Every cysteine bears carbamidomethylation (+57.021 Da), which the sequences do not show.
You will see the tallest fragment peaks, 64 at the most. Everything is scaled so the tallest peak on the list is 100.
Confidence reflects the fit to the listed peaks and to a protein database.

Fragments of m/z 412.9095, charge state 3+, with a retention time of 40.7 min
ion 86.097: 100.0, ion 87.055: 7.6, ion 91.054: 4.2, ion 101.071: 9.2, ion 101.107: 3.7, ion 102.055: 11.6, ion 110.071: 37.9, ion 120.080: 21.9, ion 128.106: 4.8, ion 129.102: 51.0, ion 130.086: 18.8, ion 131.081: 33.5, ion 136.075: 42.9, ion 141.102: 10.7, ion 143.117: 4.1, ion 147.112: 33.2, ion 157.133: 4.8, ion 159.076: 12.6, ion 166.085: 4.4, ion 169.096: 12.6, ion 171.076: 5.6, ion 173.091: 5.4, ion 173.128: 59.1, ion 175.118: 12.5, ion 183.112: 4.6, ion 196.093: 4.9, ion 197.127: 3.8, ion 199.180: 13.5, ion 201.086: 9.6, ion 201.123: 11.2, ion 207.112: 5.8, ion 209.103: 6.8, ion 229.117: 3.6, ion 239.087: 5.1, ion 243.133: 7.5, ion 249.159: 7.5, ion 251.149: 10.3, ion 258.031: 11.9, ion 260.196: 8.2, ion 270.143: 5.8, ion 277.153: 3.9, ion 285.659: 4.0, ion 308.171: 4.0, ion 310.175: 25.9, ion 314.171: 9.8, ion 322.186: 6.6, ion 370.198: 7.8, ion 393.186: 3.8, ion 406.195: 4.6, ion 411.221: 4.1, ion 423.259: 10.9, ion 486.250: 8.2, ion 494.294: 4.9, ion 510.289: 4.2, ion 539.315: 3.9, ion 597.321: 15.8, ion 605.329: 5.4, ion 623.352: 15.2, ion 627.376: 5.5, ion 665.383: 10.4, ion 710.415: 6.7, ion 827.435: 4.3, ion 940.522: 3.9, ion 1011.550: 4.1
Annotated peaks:
147.112,y1
486.250,y4
827.435,y7
940.522,y8
1011.550,y9
539.315,b5
129.102,y1-H2O
130.086,y1-NH3
197.127,b4-NH3(2+)
101.107,a1
314.171,ALE internal
322.186,IHA internal
411.221,PALE internal
510.289,PALEV internal
86.097,Imm-L/I
102.055,Imm-E
110.071,Imm-H
Candidate: KPALEVIHAMK [almost certain, 99%]
Share of listed intensity explained: 38%
Backbone bonds with an ion: 6 of 10
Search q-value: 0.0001
Protein match: Small ribosomal subunit protein mS29 (MEDL_37206, A0A8S3SQE5)
Position in protein: 116-126
Order not fixed by the main ion series: K1-P2, V6-I7, H8-M10

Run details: Species sampled: Mytilus edulis. Recorded for this sample: material: digestive gland mitochondria; extract: phosphoprotein enrichment; treatment: hypoxia-reoxygenation (10 min anoxia, 15 min reoxygenation). Digestion enzyme: trypsin. Instrument used: Q Exactive.